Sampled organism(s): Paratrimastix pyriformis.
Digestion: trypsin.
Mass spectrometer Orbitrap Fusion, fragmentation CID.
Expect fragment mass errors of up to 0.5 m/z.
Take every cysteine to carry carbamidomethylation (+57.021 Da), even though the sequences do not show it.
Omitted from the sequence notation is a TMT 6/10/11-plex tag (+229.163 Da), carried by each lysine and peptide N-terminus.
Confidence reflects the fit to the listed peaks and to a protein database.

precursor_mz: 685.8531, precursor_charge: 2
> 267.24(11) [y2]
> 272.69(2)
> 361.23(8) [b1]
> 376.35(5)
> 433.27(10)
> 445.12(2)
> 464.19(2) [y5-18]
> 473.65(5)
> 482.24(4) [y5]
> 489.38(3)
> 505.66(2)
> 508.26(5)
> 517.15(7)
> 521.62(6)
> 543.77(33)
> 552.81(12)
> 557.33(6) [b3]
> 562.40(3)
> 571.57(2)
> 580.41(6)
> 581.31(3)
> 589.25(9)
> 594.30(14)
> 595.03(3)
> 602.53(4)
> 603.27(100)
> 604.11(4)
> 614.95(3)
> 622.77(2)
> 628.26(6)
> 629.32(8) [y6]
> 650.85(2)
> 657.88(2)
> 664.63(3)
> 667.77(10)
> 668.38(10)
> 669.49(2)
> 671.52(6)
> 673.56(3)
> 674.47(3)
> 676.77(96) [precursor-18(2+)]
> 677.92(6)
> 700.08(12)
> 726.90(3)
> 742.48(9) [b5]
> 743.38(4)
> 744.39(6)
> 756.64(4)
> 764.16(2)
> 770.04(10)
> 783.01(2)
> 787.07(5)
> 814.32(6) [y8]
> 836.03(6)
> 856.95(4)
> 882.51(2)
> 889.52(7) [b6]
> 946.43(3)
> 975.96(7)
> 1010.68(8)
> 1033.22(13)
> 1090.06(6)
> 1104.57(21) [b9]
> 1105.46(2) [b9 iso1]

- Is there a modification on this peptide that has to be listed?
  Modifications to report: none.

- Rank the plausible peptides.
  MPVANFGSATF
Estimated confidence: 99%
Lower-ranked matches: none in contention